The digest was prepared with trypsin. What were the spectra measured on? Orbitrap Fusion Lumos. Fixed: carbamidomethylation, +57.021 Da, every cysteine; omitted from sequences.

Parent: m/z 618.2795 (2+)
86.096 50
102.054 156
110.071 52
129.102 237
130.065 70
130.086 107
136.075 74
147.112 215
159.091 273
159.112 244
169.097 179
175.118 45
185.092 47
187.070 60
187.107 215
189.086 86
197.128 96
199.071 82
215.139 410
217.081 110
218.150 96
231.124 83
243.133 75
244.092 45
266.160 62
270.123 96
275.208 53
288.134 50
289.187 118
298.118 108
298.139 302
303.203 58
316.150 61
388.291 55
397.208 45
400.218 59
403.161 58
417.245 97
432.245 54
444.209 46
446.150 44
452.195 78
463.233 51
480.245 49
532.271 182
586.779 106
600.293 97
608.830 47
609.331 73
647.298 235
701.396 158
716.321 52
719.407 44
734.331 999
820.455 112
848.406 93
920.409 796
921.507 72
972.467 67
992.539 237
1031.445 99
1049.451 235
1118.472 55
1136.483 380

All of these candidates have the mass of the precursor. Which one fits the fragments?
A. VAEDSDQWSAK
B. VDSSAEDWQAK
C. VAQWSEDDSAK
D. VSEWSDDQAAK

Option D. Matching b and y ions: 3 for A, 3 for B, 3 for C and 12 for D.

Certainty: 99%
Assignments: 147.112 [y1 +K], 218.150 [y2 +A], 289.187 [y3 +A], 417.245 [y4 +Q], 532.271 [y5 +D], 647.298 [y6 +D], 734.331 [y7 +S], 920.409 [y8 +W], 1049.451 [y9 +E], 1136.483 [y10 +S], 187.107 [b2 +VS], 316.150 [b3 +E], 129.102 [y1-H2O], 130.086 [y1-NH3], 400.218 [y4-NH3], 716.321 [y7-H2O], 452.195 [y8-NH3(2+)], 1031.445 [y9-H2O], 1118.472 [y10-H2O], 169.097 [b2-H2O], 298.139 [b3-H2O], 159.112 [a2], 189.086 [int. SE-CO], 199.071 [int. SE-H2O], 217.081 [int. SE], 244.092 [int. DQ], 403.161 [int. SEW], 446.150 [int. SDDQ], 102.054 [Imm-E], 159.091 [Imm-W]